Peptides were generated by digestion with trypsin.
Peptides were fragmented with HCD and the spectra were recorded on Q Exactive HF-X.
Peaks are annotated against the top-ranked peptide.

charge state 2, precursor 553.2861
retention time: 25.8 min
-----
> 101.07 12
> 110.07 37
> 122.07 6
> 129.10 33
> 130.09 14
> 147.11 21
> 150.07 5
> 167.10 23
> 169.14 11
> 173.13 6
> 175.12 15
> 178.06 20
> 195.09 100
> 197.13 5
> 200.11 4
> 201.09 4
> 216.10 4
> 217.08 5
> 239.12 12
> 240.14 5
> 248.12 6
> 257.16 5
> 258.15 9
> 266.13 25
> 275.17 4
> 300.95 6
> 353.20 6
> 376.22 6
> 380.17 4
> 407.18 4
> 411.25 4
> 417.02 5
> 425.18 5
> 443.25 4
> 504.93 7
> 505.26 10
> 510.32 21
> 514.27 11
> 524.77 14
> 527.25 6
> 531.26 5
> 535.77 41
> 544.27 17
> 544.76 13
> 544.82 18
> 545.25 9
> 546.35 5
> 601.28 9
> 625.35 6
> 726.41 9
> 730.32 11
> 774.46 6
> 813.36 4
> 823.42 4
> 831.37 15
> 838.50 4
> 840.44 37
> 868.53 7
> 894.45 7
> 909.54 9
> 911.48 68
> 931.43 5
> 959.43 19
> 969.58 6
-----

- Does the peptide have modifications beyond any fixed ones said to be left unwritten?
  No, none to report.

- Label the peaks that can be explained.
  175.12 y1 +R, 411.25 y3 +HV, 510.32 y4 +V, 625.35 y5 +D, 726.41 y6 +T, 840.44 y7 +N, 911.48 y8 +A, 524.77 y9^2 +H, 195.09 b2 +GH, 266.13 b3 +A, 380.17 b4 +N, 257.16 y2-NH3, 823.42 y7-NH3, 894.45 y8-NH3, 248.12 b3-H2O, 167.10 a2, 544.27 precursor-H2O^2, 216.10 internal-NT, 110.07 Imm-H

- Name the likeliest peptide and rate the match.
  GHANTDVHVR
Match probability: 0.99

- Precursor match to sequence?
  m/z calculated: 553.2785. Resulting error: +13.7 ppm.

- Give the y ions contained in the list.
  y1, y3, y4, y5, y6, y7, y8 and y9.

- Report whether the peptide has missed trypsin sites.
  Count: 0.

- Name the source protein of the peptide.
  Universal stress protein (KIJ12_08335, A0A9Q3SWN6, Leuconostoc gasicomitatum), residues 77 to 86; it is shared, with other genes numbering 1.